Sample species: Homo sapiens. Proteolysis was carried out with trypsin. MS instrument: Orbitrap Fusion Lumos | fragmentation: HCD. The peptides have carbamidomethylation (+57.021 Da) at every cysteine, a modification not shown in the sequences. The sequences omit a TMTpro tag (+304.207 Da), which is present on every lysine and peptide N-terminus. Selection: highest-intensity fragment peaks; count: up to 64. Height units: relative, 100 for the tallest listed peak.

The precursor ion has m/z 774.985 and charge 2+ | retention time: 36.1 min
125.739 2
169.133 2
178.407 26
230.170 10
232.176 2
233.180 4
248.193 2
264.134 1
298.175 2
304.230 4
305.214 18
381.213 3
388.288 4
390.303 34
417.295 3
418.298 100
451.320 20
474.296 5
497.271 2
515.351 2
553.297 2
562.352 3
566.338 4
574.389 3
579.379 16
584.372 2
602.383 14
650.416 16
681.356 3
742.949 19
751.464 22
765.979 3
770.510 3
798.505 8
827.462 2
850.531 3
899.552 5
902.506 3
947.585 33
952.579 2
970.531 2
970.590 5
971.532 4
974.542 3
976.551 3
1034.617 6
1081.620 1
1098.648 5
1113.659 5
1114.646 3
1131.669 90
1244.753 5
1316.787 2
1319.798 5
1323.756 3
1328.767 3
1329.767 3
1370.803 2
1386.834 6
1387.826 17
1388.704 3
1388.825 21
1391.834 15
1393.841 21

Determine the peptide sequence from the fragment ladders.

Taking the precursor at m/z 774.985 with its charge of 2+, we get a neutral mass of 1547.955 Da.

Starting from water plus a proton (19.018), the y series reads from the C-terminus:
y1 451.320: +432.302 = K(+304.21)
y2 579.379: +128.059 = Q
y3 650.416: +71.037 = A
y4 751.464: +101.048 = T
y5 850.531: +99.067 = V
y6 947.585: +97.054 = P
y7 1034.617: +87.032 = S
y8 1131.669: +97.052 = P
Remaining mass between the last y ion and MH+: 417.29 = L/I with the terminal +304.21

The b series is read from the N-terminus and starts from a proton (1.007):
b1 418.298: +417.291 = L/I with the terminal +304.21
b2 515.351: +97.053 = P
b3 602.383: +87.032 = S
b5 798.505: +196.122 = a mass that would fit P + V
b6 899.552: +101.047 = T
b7 970.590: +71.038 = A
b8 1098.648: +128.058 = Q
Delta (MH+ - H2O - last b): 432.30 = K(+304.21)

Matched to LPSPVTAQK, 1547.953 Da calc. Telling L from I takes more than these masses.

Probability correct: 0.99
Assignments: b1 (418.298); y8 (1131.669); a1 (390.303); y6 (947.585); y4 (751.464); y1 (451.320); whole tag (305.214); y2 (579.379); y3 (650.416); b3 (602.383); b5 (798.505); y7 (1034.617); b7 (970.590); y6 2+ (474.296); b6 (899.552); y8-H2O (1113.659); b8 (1098.648); y8 2+ (566.338); internal PSPV (381.213); a5 (770.510); y2-NH3 (562.352); a3 (574.389); y5 (850.531); y8-NH3 (1114.646); precursor-H2O 2+ (765.979); internal PSPVTA (553.297); b3-H2O (584.372); internal PVTAQ (497.271); b2 (515.351); internal PVT (298.175); b7-H2O (952.579); b8-NH3 (1081.620)